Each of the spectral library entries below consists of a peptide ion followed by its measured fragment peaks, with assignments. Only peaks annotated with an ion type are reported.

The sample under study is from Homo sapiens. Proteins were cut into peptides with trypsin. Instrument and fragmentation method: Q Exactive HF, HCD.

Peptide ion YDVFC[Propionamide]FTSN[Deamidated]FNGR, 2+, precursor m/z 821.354
120.081 30 imm F
136.076 35 imm Y
175.119 15 y(1)
187.108 3 internal DV-CO
215.102 3 internal DV
219.149 5 internal VF-CO
232.140 15 y(2)
247.144 3 internal VF
251.102 15 a(2)
279.097 74 b(2)
294.127 16 internal FC[Propionamide]-CO
322.122 11 internal FC[Propionamide]
346.183 3 y(3)
378.165 38 b(3)
476.223 3 y(4)-NH3
493.252 29 y(4)
608.277 14 y(5)
695.308 31 y(6)
779.326 3 y(7)-NH3
796.356 69 y(7)
943.423 100 y(8)
1117.474 84 y(9)
1264.539 50 y(10)
1363.615 5 y(11)
Assignment confidence: firm

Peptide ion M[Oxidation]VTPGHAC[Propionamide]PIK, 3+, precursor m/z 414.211
86.097 100 imm L/I
104.053 11 imm M
110.071 34 imm H
129.102 72 y(1)-H2O
130.086 47 y(1)-NH3
147.113 62 y(1)
219.116 36 a(2)
247.111 9 b(2)
260.196 9 y(2)
284.159 8 b(3)-CH4SO
357.249 18 y(3)
392.877 17 precursor-CH4SO(3+)
398.710 9 y(7)(2+)
438.231 14 b(5)-CH4SO
447.235 31 y(8)(2+)
497.759 10 y(9)(2+)
531.296 12 y(4)
602.334 13 y(5)
796.405 8 y(7)
Assignment confidence: firm